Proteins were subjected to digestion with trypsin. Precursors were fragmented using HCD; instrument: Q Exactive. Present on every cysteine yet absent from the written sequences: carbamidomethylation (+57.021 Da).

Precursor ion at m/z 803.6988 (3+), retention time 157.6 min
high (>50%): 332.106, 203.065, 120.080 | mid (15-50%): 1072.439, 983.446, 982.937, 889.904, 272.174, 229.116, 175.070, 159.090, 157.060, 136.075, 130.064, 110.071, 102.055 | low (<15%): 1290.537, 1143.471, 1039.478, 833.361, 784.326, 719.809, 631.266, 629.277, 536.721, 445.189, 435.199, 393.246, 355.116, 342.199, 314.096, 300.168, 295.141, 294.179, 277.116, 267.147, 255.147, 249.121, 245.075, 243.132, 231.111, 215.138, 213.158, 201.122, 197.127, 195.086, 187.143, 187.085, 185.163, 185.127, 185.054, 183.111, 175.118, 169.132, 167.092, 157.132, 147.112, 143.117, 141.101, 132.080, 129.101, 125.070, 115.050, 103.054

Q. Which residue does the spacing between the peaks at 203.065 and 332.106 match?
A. gap=129.041; residue=glutamate (E); residue mass=129.043

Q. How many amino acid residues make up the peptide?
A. Residues: 19.

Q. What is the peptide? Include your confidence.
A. SDEIWIVEFFAPWCGHCQK (near certain)

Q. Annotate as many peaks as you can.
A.
* 102.055 = immonium E
* 110.071 = immonium H
* 120.080 = immonium F
* 129.101 = y(1)-H2O
* 147.112 = y(1)
* 159.090 = immonium W
* 167.092 = internal GH-CO
* 175.070 = a(2)
* 185.054 = b(2)-H2O
* 185.163 = internal IV-CO
* 195.086 = internal GH
* 201.122 = internal VE-CO
* 203.065 = b(2)
* 213.158 = internal IV
* 215.138 = internal EI-CO
* 229.116 = internal VE
* 243.132 = internal EI
* 245.075 = internal DE
* 249.121 = internal EF-CO
* 267.147 = internal FF-CO
* 272.174 = internal IW-CO
* 277.116 = internal EF
* 295.141 = internal FF
* 300.168 = internal IW
* 314.096 = b(3)-H2O
* 332.106 = b(3)
* 342.199 = internal IVE
* 355.116 = internal CGH
* 435.199 = y(3)
* 445.189 = b(4)
* 536.721 = y(8)^2
* 629.277 = y(5)
* 631.266 = b(5)
* 833.361 = y(13)^2
* 889.904 = y(14)^2
* 982.937 = y(15)^2
* 983.446 = y(15)^2+i
* 1039.478 = y(16)^2
* 1072.439 = y(8)
* 1143.471 = y(9)
* 1290.537 = y(10)